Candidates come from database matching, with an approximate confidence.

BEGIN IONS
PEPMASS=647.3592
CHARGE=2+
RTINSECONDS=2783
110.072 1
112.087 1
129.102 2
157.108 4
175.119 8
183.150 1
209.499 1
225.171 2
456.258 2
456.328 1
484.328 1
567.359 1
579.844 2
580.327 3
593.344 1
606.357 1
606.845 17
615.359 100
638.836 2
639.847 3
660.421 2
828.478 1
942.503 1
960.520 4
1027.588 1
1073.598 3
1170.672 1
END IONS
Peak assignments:
- 112.087: imm. R-NH3
- 157.108: y1-H2O
- 175.119: y1
- 456.328: a4
- 484.328: b4
- 567.359: b5-CH4SO
- 615.359: precursor-CH4SO^2
- 638.836: precursor-NH3^2
- 828.478: b7-CH4SO
- 960.520: y8-CH4SO
Peptide: RITLM(ox)FNNLR (uncertain, 60%)

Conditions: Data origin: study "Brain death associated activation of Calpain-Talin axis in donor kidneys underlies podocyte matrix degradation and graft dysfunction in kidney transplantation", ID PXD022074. The analysed material came from Homo sapiens. Experimental condition: run type: fraction series; material: kidney cortex biopsy, pooled; fraction: gel slice 01. The proteins underwent trypsin digestion. Instrument for these spectra: Q Exactive HF.